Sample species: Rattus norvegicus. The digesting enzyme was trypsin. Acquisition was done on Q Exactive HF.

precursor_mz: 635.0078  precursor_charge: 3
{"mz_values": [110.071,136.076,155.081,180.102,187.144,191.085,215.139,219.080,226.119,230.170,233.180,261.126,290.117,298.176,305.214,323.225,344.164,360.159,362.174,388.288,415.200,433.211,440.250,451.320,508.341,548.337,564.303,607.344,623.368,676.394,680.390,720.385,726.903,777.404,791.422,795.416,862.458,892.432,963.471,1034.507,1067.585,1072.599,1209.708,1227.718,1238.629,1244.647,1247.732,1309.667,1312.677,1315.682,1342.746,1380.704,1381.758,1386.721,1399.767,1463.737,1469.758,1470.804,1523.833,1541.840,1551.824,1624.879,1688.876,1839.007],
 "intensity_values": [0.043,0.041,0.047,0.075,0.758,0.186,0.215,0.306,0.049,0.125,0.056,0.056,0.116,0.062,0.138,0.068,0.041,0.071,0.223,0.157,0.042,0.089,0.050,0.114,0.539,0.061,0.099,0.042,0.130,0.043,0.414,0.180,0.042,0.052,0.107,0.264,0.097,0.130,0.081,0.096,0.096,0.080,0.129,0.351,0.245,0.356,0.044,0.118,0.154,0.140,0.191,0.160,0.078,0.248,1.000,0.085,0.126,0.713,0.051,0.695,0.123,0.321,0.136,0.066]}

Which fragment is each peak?
1399.767 y8 | 187.144 a2 | 1470.804 y9 | 1541.840 y10 | 508.341 y2 | 680.390 y4 | 1227.718 y6 | 1624.879 y11-CH4SO | 219.080 internal M(ox)A | 795.416 y5 | 362.174 b3 | 215.139 b2 | 1342.746 y7 | 191.085 internal M(ox)A-CO | 720.385 internal GDK(tmtpro)D | 305.214 cleaved tag | 1688.876 y11 | 623.368 y3 | 1209.708 y6-H2O | 290.117 internal M(ox)AA | 451.320 y1 | 433.211 b4 | 1381.758 y8-H2O | 298.176 b3-CH4SO | 548.337 internal DK(tmtpro) | 261.126 internal LM(ox) | 777.404 y5-H2O | 1523.833 y10-H2O | 440.250 b5-CH4SO | 676.394 internal AGDK(tmtpro) | 726.903 y9-H2O²⁺ | 415.200 b4-H2O | 344.164 b3-H2O

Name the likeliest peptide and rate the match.
TLM(ox)AAGDK(tmtpro)DGDGK(tmtpro)
Probability correct: 0.99
Not ruled out: none found

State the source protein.
Parvalbumin alpha (Pvalb, P02625), residues 85 to 97.